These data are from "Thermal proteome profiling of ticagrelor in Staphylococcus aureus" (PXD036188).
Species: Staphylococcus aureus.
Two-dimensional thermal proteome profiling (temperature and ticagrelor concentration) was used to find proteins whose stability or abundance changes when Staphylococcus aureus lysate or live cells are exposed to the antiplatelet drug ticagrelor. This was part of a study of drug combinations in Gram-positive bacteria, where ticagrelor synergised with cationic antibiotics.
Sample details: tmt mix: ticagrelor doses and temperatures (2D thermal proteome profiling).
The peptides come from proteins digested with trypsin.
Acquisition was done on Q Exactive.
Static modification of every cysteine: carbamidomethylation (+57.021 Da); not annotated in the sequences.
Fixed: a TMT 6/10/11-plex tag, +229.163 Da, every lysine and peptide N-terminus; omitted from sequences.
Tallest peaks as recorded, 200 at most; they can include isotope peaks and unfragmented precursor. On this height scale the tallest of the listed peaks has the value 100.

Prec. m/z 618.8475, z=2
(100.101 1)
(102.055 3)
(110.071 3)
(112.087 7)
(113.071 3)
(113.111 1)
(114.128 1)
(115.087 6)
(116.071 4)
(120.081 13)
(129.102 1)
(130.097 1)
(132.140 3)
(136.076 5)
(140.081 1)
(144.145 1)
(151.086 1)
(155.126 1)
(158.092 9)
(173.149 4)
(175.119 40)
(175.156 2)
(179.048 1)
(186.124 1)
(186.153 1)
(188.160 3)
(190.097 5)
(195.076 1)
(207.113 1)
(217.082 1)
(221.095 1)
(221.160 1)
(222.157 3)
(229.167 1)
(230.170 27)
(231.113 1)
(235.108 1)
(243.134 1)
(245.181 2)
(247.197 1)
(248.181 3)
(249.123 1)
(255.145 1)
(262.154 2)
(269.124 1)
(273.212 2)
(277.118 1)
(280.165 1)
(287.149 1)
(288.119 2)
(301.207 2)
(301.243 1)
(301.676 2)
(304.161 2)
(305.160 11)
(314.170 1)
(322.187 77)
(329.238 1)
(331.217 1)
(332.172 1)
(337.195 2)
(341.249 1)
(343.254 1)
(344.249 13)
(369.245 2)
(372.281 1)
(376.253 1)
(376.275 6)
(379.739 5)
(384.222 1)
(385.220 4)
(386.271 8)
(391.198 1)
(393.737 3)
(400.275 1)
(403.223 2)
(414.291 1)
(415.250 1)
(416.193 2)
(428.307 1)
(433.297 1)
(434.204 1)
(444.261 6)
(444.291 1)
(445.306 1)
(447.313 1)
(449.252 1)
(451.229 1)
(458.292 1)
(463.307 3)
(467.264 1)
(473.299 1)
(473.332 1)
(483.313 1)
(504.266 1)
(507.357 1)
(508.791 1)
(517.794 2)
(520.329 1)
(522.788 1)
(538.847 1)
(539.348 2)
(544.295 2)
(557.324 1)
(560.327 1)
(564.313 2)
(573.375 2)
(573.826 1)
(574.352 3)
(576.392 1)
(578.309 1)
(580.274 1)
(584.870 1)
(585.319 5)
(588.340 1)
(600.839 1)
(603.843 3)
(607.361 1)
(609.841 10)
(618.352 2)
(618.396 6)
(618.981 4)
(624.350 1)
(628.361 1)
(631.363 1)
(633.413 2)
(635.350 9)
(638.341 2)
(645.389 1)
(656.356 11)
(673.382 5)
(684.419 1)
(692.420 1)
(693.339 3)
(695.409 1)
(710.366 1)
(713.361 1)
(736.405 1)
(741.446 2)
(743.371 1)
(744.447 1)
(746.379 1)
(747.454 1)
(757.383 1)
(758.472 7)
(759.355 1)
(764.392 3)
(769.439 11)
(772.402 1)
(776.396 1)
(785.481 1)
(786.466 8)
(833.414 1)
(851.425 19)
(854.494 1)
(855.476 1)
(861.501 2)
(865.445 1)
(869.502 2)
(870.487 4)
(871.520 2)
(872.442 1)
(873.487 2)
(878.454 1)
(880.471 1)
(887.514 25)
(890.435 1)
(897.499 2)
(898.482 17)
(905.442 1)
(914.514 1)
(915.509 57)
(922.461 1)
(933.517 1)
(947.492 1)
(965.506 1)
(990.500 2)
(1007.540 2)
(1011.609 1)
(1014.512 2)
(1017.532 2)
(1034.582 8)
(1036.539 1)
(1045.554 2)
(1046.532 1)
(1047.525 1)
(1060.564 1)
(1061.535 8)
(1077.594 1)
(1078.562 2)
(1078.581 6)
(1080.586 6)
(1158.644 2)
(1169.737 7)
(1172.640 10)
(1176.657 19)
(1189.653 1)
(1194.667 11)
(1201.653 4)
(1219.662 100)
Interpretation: RSEALEFR, probability 0.99
Mods: only the fixed ones
Monoisotopic mass: 1235.6825 Da
Matched intensity: 50%
Bond coverage: 7 of 7
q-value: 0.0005
Measured neutral mass: 1235.680 Da
Residues the ladder does not order: none
Peaks accounted for: 175.119: y1; 322.187: y2; 451.229: y3; 564.313: y4; 635.350: y5; 764.392: y6; 851.425: y7; 386.271: b1; 473.299: b2; 673.382: b4; 337.195: b4^2; 786.466: b5; 393.737: b5^2; 915.509: b6; 158.092: y1-NH3; 305.160: y2-NH3; 434.204: y3-NH3; 746.379: y6-H2O; 833.414: y7-H2O; 585.319: b3-NH3; 656.356: b4-NH3; 769.439: b5-NH3; 385.220: b5-NH3^2; 897.499: b6-H2O; 898.482: b6-NH3; 449.252: b6-H2O^2; 1045.554: b7-NH3; 522.788: b7-H2O^2; 445.306: a2; 574.352: a3; 645.389: a4; 758.472: a5; 887.514: a6; 609.841: p-H2O^2; 217.082: internal SE; 243.134: internal LE; 249.123: internal EF-CO; 277.118: internal EF; 288.119: internal SEA; 314.170: internal EAL; 102.055: immonium E; 112.087: immonium R-NH3; 120.081: immonium F; 230.170: cleaved tag